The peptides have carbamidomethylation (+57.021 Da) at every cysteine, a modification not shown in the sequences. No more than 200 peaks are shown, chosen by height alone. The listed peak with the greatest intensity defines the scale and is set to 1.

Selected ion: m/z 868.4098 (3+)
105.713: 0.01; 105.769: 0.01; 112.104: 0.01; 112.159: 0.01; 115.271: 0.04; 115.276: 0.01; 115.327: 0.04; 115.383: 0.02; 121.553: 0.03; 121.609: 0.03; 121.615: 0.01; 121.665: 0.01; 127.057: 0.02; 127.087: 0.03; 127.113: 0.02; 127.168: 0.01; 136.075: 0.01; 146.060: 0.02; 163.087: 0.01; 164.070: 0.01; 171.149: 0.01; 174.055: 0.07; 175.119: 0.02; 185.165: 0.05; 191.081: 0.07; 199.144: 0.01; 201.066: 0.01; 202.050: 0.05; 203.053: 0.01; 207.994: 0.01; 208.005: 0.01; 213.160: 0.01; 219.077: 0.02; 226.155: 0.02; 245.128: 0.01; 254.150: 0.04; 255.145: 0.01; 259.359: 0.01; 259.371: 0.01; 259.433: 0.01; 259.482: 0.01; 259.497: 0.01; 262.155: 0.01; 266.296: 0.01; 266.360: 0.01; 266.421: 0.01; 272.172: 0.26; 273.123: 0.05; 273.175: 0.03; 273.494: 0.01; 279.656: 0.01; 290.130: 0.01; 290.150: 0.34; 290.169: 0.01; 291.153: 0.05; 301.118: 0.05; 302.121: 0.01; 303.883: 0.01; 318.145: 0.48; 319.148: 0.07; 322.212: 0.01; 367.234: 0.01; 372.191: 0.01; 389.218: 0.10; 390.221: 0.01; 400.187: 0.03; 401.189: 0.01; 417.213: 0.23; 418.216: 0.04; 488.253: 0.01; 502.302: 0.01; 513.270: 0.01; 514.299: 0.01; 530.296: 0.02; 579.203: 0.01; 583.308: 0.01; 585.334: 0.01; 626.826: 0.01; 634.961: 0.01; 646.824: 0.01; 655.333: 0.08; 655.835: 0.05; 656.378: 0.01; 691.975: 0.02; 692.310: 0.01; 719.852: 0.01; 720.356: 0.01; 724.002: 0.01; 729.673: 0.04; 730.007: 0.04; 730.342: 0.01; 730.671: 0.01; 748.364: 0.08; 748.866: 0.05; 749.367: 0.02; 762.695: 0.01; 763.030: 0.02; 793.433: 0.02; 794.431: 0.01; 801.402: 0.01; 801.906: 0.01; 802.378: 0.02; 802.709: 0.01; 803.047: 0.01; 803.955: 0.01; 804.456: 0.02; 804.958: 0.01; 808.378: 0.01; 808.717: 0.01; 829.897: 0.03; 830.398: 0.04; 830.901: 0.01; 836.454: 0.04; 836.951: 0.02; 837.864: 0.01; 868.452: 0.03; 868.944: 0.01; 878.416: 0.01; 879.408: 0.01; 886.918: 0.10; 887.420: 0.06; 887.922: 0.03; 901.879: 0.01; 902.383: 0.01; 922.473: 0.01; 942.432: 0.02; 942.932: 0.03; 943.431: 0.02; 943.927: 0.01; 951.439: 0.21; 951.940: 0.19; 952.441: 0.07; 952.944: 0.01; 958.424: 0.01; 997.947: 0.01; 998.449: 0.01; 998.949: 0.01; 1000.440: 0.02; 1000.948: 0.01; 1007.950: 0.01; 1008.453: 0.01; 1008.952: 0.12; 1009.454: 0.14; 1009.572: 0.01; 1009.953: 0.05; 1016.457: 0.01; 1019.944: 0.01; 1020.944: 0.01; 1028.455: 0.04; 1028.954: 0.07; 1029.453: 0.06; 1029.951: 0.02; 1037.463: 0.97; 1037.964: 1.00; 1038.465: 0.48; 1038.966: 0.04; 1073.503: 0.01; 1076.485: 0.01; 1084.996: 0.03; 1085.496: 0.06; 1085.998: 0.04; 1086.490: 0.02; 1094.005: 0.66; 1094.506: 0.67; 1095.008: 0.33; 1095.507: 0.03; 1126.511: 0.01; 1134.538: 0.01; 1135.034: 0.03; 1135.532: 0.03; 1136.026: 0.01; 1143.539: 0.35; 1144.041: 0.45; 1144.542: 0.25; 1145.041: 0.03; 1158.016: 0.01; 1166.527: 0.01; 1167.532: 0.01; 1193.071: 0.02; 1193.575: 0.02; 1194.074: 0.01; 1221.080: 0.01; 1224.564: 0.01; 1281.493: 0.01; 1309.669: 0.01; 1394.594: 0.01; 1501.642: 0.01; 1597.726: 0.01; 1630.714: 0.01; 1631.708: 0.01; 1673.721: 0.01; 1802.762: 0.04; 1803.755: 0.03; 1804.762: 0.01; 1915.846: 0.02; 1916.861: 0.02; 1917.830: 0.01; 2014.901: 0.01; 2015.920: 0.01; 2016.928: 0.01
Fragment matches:
y19++ isotope	1037.964
y19++	1037.463
y20++ isotope	1094.506
y20++	1094.005
b2	318.145
y19++ 2nd isotope	1038.465
y21++ isotope	1144.041
y21++	1143.539
a2	290.150
y20++ 2nd isotope	1095.008
y2	272.172
y21++ 2nd isotope	1144.542
b3	417.213
y17++	951.439
y17++ isotope	951.940
y18++ isotope	1009.454
y18++	1008.952
a3	389.218
y16++	886.918
y14++	748.364
y12++	655.333
y17++ 2nd isotope	952.441
b2 isotope	319.148
y19-NH3++	1028.954
a1	191.081
y16++ isotope	887.420
y19-NH3++ isotope	1029.453
y20-NH3++	1085.496
a2 isotope	291.153
internal-VI-CO	185.165
y14++ isotope	748.866
y12++ isotope	655.835
y18++ 2nd isotope	1009.953
y19-H2O++	1028.455
y15++ isotope	830.398
y19++ 3rd isotope	1038.966
y20-NH3++ isotope	1085.998
b3 isotope	418.216
y20+++ isotope	730.007
y20+++	729.673
y16++ 2nd isotope	887.922
y15++	829.897
y21-NH3++	1135.034
y17-NH3++	942.932
y20++ 3rd isotope	1095.507
y21-NH3++ isotope	1135.532
y2 isotope	273.175
y20-H2O++	1084.996
y21++ 3rd isotope	1145.041
y22++ isotope	1193.575
y19-NH3++ 2nd isotope	1029.951
y7	793.433
y17-H2O++	942.432
y20-NH3++ 2nd isotope	1086.490
y17-NH3++ isotope	943.431
y21+++ isotope	763.030
y22++	1193.071
b4	530.296
y1	175.119
y18-NH3++	1000.440
y14++ 2nd isotope	749.367
internal-VI	213.160
y21-H2O++	1134.538
y2-NH3	255.145
y20+++ 2nd isotope	730.342
y13++	719.852
y21-NH3++ 2nd isotope	1136.026
y5	585.334
a3 isotope	390.221
y22++ 2nd isotope	1194.074
y18-NH3++ isotope	1000.948
y8	922.473
a4	502.302
y6	656.378
Imm-Y	136.075
y21+++	762.695
y17-NH3++ 2nd isotope	943.927
y10++	583.308
y17++ 3rd isotope	952.944
y4	514.299
b21-NH3++	1158.016
y7 isotope	794.431
y15++ 2nd isotope	830.901
b21++	1166.527
y13++ isotope	720.356
y11++	626.826
internal-VV	199.144
y12	1309.669
y12-NH3++	646.824
y20+++ 3rd isotope	730.671
internal-VV-CO	171.149
Call: W[Dioxidation]VVIGDENYGEGSSREHAALEPR [0.90]
Precursor error: +1.1 ppm
Cleavages seen: 20 of 22
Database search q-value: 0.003
Source protein: Aconitate hydratase, mitochondrial (ACO2, Q99798)
Taxon: Homo sapiens
Observed mass: 2602.208 Da
Residues whose order the peaks leave open: S14-R15, L20-E21

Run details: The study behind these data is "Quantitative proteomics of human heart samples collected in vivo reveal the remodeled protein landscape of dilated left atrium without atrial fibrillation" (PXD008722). The sample derives from Homo sapiens. Sample details: material: right atrium biopsy; clinical group: mitral valve regurgitation; fraction: 7. Proteins were proteolysed with trypsin. Instrument = Q Exactive; fragmentation = HCD.